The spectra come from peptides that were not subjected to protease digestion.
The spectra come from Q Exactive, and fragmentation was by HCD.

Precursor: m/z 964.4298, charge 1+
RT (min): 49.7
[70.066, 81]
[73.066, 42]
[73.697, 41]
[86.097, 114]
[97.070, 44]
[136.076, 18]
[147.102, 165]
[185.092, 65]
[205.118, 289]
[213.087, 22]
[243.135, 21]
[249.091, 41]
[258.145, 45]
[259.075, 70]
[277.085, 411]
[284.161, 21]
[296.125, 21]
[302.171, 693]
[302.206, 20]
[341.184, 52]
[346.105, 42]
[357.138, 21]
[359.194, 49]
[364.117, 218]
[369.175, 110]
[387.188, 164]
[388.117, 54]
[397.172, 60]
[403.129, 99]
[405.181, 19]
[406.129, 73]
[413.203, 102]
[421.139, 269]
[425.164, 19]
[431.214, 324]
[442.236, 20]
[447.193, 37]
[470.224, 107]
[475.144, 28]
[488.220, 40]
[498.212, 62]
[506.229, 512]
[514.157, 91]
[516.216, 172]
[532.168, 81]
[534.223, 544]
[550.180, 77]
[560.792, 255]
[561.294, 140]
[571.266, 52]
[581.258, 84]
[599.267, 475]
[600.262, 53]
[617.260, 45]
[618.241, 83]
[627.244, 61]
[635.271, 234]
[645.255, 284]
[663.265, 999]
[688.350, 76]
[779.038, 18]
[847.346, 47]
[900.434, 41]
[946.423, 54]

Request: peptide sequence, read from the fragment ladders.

In neutral form, the 1+ precursor at m/z 964.4298 has a mass of 963.423 Da.

y ladder from the C-terminus, baseline water + proton = 19.018:
y2 205.118: +186.100 = a gap consistent with S + V
y3 302.171: +97.053 = P
y4 431.214: +129.043 = E
y 688.350: +257.136 = a gap consistent with A + W, or E + K, or R + T
Interval from the last y ion to the full peptide (MH+): 276.08 = a gap consistent with E + M(+15.99)

b series (read from the N-terminus; start 1.007, a proton):
b2 277.085: +276.078 = a gap consistent with E + M(+15.99)
b3 364.117: +87.032 = S
b4 421.139: +57.022 = G
b5 534.223: +113.084 = L/I
b6 663.265: +129.042 = E
b8 847.346: +184.081 = a gap consistent with P + S
Delta (MH+ - H2O - last b): 99.07 = V

b 847.346 plus y 205.118 differs from the neutral mass plus two protons by 87.03 = S

Sequence with mass gaps: [276.078]SGLEPSV. Leu and Ile weigh the same, so both are written L.

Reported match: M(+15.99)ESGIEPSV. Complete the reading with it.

M(+15.99)E weighs 276.078, for the gap of 276.078.
The peptide's calculated mass is 963.422 Da.

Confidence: very high
Fragment annotation: imm P = 70.066; imm L/I = 86.097; internal PS = 185.092; y2 = 205.118; b2-CH4SO = 213.087; internal IE = 243.135; a2 = 249.091; internal SGI = 258.145; b2 = 277.085; y3-H2O = 284.161; y3 = 302.171; b4-CH4SO = 357.138; b3 = 364.117; internal ESGI = 387.188; b4-H2O = 403.129; y4-H2O = 413.203; b4 = 421.139; y4 = 431.214; b5-CH4SO = 470.224; a5 = 506.229; b5-H2O = 516.216; b5 = 534.223; b6-CH4SO = 599.267; a6 = 635.271; b6-H2O = 645.255; b6 = 663.265; y7 = 688.350; b8 = 847.346; parent-CH4SO = 900.434; parent-H2O = 946.423